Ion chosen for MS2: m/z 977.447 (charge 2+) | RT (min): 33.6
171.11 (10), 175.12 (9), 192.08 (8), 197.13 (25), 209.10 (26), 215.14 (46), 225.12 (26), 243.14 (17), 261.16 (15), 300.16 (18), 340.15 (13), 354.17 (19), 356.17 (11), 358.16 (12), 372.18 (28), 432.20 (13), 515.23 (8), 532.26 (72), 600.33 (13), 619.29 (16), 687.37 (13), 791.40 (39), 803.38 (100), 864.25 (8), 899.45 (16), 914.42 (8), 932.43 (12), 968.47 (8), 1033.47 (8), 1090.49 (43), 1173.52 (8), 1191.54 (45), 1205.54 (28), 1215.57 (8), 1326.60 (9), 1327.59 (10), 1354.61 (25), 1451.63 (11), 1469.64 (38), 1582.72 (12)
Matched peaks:
215.14	a2
225.12	b2-H2O
243.14	b2
261.16	y2
340.15	internal-EID-H2O
354.17	b3-H2O
358.16	internal-EID
372.18	b3
515.23	y4-NH3
532.26	y4
619.29	y5
803.38	y7
914.42	y8-H2O
932.43	y8
1033.47	y9
1090.49	y10
1173.52	y11-H2O
1191.54	y11
1354.61	y12
1451.63	y13-H2O
1469.64	y13
1582.72	y14
Top hit: EIEIDYTGTEPSSPC[Propionamide]NK (75%)
Observed mass: 1952.879 Da

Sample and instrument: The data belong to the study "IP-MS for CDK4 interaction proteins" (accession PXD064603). The biological material was derived from Homo sapiens. Recorded for this sample: strain: HEK-293T; material: cells; genotype: Flag-CDK4 overexpression; treatment: anti-Flag immunoprecipitation; time: 48 h after transfection; extract: Flag M2-agarose pull-down, SDS-PAGE. Protease for the digest: trypsin. Fragment spectra were generated by HCD and measured on Orbitrap Fusion Lumos.